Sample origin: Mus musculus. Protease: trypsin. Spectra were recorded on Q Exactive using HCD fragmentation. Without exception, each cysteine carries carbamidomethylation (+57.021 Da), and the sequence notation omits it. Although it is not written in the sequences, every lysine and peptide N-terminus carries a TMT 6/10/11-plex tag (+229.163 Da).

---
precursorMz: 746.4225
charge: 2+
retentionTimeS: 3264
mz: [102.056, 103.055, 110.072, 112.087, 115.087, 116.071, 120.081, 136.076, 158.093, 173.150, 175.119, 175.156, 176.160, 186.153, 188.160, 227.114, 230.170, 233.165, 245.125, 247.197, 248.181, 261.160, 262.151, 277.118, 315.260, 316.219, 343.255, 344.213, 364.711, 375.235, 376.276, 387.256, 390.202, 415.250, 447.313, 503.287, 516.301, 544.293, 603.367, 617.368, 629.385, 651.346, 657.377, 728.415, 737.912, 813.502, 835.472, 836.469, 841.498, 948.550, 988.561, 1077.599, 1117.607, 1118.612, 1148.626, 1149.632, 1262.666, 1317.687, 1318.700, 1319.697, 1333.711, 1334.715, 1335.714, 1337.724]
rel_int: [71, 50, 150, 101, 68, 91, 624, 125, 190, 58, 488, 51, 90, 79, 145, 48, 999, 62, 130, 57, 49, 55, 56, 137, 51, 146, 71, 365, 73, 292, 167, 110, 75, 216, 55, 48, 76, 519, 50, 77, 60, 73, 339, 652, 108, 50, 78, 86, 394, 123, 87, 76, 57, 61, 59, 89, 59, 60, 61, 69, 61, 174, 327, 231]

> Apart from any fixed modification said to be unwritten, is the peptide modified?
Nope.

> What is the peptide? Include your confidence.
NAELALFELSR (confidence 99%)

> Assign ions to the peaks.
ion	m/z
Imm-E	102.056
Imm-R-NH3	112.087
Imm-F	120.081
y1-NH3+	158.093
y1+	175.119
cleaved tag	230.170
int. LF-CO	233.165
y2-NH3+	245.125
int. LF	261.160
y2+	262.151
int. FE	277.118
a1+	316.219
b1+	344.213
y3+	375.235
a2+	387.256
int. LFE	390.202
b2+	415.250
int. LFEL	503.287
a3+	516.301
b3+	544.293
a4+	629.385
y5+	651.346
b4+	657.377
b5+	728.415
parent-NH3++	737.912
a6+	813.502
y7+	835.472
b6+	841.498
y8+	948.550
b7+	988.561
y9+	1077.599
b8+	1117.607
b8+ isotope	1118.612
y10+	1148.626

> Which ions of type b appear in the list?
b1, b2, b3, b4, b5, b6, b7 and b8.